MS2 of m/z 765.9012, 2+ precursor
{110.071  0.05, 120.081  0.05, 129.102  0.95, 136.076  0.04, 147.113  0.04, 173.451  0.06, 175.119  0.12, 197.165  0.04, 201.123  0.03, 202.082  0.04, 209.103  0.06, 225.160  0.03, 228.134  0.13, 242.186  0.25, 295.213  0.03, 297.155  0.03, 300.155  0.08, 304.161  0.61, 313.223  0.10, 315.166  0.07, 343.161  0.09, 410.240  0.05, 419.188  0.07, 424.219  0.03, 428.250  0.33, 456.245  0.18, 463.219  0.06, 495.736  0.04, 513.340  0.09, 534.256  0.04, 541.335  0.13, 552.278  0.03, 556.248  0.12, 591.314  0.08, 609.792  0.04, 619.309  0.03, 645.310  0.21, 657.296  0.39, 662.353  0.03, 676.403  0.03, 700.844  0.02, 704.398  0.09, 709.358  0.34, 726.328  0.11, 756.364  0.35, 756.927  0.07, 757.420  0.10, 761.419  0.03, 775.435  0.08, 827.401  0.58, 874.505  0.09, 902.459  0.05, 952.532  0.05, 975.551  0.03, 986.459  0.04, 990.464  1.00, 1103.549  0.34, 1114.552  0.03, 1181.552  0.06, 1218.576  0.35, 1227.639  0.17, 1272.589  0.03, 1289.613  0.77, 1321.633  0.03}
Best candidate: IKADIYAVTHDER (0.99)
Modifications: none | Monoisotopic mass: 1529.7838 Da | Error: +2.6 ppm | Bonds covered: 12 of 12 | Source protein: Pyruvate kinase (pyk, A0AA86ALD1) | Precursor neutral mass: 1529.788 Da | Stretches of unproven order: none
Annotated peaks: y(8) 990.464 | y(11) 1289.613 | y(2) 304.161 | y(7) 827.401 | y(5) 657.296 | y(10) 1218.576 | y(6) 756.364 | y(9) 1103.549 | y(12)^2 709.358 | b(4) 428.250 | b(2) 242.186 | y(11)^2 645.310 | b(11) 1227.639 | b(5) 541.335 | y(4) 556.248 | y(1) 175.119 | b(3) 313.223 | b(7)-18 757.420 | a(5) 513.340 | b(8) 874.505 | b(6) 704.398 | internal ADI 300.155 | b(7) 775.435 | y(3) 419.188 | internal KAD 315.166 | internal ADIY 463.219 | imm. H 110.071 | b(4)-18 410.240 | imm. Y 136.076 | y(10)^2 609.792 | y(8)^2 495.736 | y(9)^2 552.278 | y(11)-17 1272.589 | b(3)-18 295.213 | a(6) 676.403 | b(2)-17 225.160 | internal VT 201.123 | b(9) 975.551 | y(12)-17^2 700.844

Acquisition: Organisms in this study: Sulfurospirillum multivorans and Sulfurospirillum cavolei NBRC 109482. Sample conditions: material: cells; extract: crude extract, short SDS gel cleanup. Peptides were generated by digestion with trypsin. MS instrument: Orbitrap Fusion | fragmentation: HCD.